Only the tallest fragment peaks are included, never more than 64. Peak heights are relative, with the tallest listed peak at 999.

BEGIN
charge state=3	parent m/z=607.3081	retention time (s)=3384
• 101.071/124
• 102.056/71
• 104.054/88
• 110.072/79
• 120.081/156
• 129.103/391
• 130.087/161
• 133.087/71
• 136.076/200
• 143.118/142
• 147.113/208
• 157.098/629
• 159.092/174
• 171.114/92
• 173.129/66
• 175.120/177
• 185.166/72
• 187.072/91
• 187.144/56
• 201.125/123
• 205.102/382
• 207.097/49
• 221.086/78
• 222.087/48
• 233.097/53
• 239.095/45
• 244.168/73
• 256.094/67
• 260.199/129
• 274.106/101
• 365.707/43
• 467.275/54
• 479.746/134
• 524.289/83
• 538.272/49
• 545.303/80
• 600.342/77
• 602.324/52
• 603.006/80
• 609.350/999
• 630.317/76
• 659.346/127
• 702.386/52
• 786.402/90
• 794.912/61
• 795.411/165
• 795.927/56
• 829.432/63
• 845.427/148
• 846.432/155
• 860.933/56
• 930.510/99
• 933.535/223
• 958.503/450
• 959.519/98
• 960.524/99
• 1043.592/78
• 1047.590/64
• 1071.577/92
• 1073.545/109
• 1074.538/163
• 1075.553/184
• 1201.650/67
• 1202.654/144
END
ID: TMGESIKDIWNEQIR, firm
Calculated monoisotopic mass: 1818.8934 Da
Cleavages seen: 8 of 14
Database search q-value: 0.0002
Organism: Saccharomyces cerevisiae
Order not shown by the fragments: T1-M2, G3-I6, E12-I14
Peak labels: 101.071: imm. Q | 102.056: imm. E | 104.054: imm. M | 159.092: imm. W | 175.120: y1 | 205.102: a2 | 233.097: b2 | 256.094: internal GES-H2O | 274.106: internal GES | 545.303: y4 | 659.346: y5 | 845.427: y6 | 846.432: y6 isotope | 958.503: y7 | 1073.545: y8 | 1201.650: y9

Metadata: Sampled organism(s): Saccharomyces cerevisiae. Recorded for this sample: material: mitochondria; genotype: fmp40 deletion; method: Orbitrap Exploris 480, DDA positive mode. The peptides result from digestion with trypsin. Peptide fragmentation: HCD.